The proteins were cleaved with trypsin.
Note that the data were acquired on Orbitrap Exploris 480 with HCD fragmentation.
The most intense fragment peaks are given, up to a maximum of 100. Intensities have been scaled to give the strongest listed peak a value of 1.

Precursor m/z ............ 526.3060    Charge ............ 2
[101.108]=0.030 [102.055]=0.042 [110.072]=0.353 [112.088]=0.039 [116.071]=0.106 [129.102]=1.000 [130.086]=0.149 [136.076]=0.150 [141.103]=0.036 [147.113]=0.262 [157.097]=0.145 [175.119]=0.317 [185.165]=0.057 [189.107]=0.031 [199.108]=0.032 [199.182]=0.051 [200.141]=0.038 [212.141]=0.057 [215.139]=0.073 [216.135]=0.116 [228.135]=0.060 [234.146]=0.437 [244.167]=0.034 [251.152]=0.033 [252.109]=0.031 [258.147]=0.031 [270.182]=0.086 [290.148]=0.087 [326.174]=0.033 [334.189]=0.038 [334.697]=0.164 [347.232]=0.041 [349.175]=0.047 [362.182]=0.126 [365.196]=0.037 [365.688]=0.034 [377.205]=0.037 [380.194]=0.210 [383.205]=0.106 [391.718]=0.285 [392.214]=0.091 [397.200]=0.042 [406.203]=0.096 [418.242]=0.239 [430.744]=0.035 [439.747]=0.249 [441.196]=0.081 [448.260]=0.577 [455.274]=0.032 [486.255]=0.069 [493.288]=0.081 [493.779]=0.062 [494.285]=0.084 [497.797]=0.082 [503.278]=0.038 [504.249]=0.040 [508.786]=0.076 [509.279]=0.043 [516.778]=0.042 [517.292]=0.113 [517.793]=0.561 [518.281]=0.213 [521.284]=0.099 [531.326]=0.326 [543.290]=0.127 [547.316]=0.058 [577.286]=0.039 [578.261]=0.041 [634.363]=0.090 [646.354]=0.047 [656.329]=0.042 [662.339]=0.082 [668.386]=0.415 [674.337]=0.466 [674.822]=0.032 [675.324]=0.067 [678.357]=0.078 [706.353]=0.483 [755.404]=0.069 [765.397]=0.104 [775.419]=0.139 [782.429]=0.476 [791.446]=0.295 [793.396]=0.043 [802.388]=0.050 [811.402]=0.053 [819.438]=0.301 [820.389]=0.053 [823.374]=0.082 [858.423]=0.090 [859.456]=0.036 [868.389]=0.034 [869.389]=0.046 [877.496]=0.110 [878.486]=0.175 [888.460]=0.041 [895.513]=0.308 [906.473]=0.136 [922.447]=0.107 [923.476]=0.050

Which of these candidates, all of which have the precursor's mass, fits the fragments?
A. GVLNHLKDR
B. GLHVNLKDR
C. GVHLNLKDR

Candidate A. The counts of b and y ions that match are 16 for A, 8 for B and 11 for C.

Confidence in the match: firm, 99%
Labelled peaks: [(101.11, "Imm-K"), (110.07, "Imm-H"), (112.09, "Imm-R-NH3"), (129.10, "a2"), (157.10, "b2"), (175.12, "y1"), (200.14, "internal LN-CO"), (228.14, "internal LN"), (251.15, "internal HL"), (252.11, "internal NH"), (270.18, "b3"), (290.15, "y2"), (334.70, "y5++"), (365.20, "internal LNH"), (383.21, "y6-NH3++"), (391.72, "y6++"), (418.24, "y3"), (439.75, "y7-NH3++"), (448.26, "y7++"), (493.29, "a5"), (497.80, "y8++"), (503.28, "b5-H2O"), (517.79, "precursor-NH3++"), (521.28, "b5"), (531.33, "y4"), (634.36, "b6"), (668.39, "y5"), (765.40, "y6-NH3"), (782.43, "y6"), (877.50, "b8"), (878.49, "y7-NH3"), (895.51, "y7")]
Probable co-eluting peptide: EIHPLDDSK/2 at m/z 527.27, with y1 147.11, y2 234.15, y3 349.18, b3 380.19, y5 577.29, y6 674.34, y7 811.40, b7 820.39